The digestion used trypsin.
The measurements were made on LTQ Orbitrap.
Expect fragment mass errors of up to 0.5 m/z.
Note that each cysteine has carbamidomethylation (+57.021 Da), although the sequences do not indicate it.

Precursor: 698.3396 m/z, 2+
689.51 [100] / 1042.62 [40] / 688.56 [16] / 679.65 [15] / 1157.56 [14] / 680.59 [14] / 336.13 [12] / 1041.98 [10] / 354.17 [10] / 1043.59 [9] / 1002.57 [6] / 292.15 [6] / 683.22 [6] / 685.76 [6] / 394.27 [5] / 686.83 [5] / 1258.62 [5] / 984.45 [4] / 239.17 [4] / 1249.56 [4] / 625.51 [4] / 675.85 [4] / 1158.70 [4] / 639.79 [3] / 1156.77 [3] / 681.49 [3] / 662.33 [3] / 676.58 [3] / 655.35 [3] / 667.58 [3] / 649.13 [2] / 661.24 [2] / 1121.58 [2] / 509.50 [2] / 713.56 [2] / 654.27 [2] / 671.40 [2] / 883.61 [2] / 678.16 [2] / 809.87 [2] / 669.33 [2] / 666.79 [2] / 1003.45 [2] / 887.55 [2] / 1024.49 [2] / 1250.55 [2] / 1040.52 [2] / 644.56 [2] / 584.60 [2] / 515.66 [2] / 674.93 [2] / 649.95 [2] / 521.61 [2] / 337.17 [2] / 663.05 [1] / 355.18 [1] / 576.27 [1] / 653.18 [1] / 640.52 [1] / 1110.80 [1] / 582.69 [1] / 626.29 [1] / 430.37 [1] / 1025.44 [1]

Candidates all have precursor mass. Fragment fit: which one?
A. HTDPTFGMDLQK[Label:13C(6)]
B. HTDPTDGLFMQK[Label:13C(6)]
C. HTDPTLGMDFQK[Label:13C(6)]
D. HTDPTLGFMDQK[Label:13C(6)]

Final answer: A, HTDPTFGMDLQK[Label:13C(6)]. Match counts for b and y ions: 11 for A, 8 for B, 6 for C and 6 for D.

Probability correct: 99%
Peak labels: [(239.17, "b2"), (336.13, "b3-H2O"), (354.17, "b3"), (355.18, "b3 isotope"), (394.27, "y3"), (671.40, "a6"), (689.51, "parent-H2O++"), (887.55, "b8"), (984.45, "b9-H2O"), (1002.57, "b9"), (1003.45, "b9 isotope"), (1042.62, "y9"), (1043.59, "y9 isotope"), (1157.56, "y10"), (1158.70, "y10 isotope"), (1258.62, "y11")]